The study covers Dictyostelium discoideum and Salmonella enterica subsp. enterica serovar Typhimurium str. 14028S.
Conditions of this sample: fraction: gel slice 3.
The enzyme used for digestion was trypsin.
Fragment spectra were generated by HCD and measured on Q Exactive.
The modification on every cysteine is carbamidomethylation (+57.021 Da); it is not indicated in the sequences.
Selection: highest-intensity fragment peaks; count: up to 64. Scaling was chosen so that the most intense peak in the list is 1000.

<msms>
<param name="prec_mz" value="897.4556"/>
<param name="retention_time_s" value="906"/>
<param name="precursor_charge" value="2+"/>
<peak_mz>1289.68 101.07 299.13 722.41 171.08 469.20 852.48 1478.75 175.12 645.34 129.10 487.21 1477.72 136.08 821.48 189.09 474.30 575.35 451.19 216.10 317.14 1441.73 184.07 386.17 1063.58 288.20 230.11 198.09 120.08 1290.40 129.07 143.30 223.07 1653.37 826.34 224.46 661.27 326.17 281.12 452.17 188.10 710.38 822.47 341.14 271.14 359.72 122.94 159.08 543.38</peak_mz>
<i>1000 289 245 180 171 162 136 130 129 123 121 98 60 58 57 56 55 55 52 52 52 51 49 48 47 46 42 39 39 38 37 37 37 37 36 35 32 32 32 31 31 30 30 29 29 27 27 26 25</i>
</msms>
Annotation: y(1) +R at 175.12, y(2) +L at 288.20, y(4) +SV at 474.30, y(5) +T at 575.35, y(6) +F at 722.41, y(7) +V at 821.48, y(9) +NQ at 1063.58, y(11) +PE at 1289.68, y(11)²⁺ at 645.34, b(2) +ST at 189.09, b(3) +Q at 317.14, b(2)-H2O at 171.08, b(3)-H2O at 299.13, b(4)-H2O at 386.17, b(5)-H2O at 487.21, int(QS-CO) at 188.10, int(QS-H2O) at 198.09, int(QS) at 216.10, int(TQ) at 230.11, int(PEN) at 341.14, int(PENQ) at 469.20, immonium Q at 101.07, immonium F at 120.08
Proposed peptides:
1. STQSTPENQVFTSVLR: confident, 99%
Modified residues: none | Chemical formula: C76H124N22O28 | Theoretical neutral mass: 1792.8955 Da | Explained intensity: 71% | Cleavages seen: 10 of 15 | Source protein: Lysosomal alpha-mannosidase (manA, P34098)